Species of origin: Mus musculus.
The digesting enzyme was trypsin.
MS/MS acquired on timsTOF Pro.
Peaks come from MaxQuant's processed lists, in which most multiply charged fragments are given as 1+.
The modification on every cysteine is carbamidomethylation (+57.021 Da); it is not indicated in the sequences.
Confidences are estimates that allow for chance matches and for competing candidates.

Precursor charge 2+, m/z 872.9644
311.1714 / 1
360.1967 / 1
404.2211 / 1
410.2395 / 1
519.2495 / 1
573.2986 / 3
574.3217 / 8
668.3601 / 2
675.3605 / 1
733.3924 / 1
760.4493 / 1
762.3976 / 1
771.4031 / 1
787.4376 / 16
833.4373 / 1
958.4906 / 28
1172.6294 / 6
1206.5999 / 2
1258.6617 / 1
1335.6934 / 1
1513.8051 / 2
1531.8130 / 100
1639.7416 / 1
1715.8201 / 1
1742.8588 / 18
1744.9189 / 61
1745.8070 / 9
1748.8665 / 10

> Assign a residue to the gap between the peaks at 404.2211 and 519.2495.
The spacing comes out at 115.0284. That corresponds to aspartate (D), residue mass 115.0269.

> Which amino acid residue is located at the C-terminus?
Residue: arginine (R).

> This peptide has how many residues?
Residues: 14.

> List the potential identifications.
NVPVYK(hib)PQTLDTQR
Certainty: highly likely
Runners-up: none in contention

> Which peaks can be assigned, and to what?
y3 = 404.2211, y4 = 519.2495, y6 = 733.3924, y8 = 958.4906, y9 = 1172.6294, y10 = 1335.6934, y10²⁺ = 668.3601, y12 = 1531.8130, b3 = 311.1714, b4 = 410.2395, b5 = 573.2986, b6 = 787.4376, y12-H2O = 1513.8051, precursor = 1744.9189, int(PVYK(hib)) = 574.3217

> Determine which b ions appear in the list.
b3, b4, b5 and b6.

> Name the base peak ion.
m/z 1531.8130 is labelled y12, which refers to the last 12 residues (PVYKPQTLDTQR), charge 1+.

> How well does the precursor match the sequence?
That is an error of -0.7 ppm, since the calculated m/z is 872.9651.